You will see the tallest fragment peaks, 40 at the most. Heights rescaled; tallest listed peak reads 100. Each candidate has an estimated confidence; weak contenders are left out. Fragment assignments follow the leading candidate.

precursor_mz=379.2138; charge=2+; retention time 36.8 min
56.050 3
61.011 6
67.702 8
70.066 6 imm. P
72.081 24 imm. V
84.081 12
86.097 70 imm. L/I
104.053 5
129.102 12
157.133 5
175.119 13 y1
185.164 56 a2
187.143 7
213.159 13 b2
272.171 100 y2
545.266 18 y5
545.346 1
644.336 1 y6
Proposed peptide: LVGTDPR, 95%
Modifications: none; Elemental formula: C32H56N10O11; Mass error: +0.1 ppm; Intensity explained: 84%; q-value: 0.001; Protein match: Probable periplasmic serine endoprotease DegP-like (Pput_4291, A5W8F5); Species: Pseudomonas putida

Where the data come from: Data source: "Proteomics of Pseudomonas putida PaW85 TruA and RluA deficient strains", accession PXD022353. Organism(s): Pseudomonas putida KT2440. Sample conditions: strain: PaW85 (KT2440 isogenic); material: whole cells; genotype: rluA deletion; medium: M9 glucose + casamino acids; time: mid-log phase. The proteins had been digested by trypsin. MS instrument: LTQ Orbitrap XL.